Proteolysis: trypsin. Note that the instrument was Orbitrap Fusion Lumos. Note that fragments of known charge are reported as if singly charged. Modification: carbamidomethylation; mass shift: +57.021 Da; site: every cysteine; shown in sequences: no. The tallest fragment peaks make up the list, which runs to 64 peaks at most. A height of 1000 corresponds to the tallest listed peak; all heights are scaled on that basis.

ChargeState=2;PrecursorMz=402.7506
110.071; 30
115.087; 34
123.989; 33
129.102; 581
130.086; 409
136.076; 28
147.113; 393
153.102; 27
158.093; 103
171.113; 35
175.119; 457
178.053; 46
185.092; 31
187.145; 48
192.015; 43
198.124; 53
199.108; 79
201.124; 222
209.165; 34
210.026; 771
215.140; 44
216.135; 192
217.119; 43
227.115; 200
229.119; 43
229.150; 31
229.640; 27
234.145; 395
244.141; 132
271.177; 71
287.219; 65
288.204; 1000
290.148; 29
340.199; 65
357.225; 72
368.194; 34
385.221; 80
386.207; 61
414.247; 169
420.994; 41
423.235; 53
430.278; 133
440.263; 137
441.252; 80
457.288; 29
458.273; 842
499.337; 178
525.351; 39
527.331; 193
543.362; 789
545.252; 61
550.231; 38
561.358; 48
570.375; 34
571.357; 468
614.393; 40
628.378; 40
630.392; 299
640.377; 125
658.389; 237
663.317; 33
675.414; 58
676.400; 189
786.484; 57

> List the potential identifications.
SRLTISK
Match confidence: high, 95%

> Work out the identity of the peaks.
b4 (458.273), a5 (543.362), y1-H2O (129.102), b5 (571.357), y1-NH3 (130.086), y2 (234.145), y1 (147.113), a6 (630.392), b6 (658.389), b2-NH3 (227.115), y2-H2O (216.135), b4-H2O (440.263), a4 (430.278), b2 (244.141), b6-H2O (640.377), b3 (357.225), b3-NH3 (340.199), y5 (561.358), y2-NH3 (217.119), b4(2+) (229.640)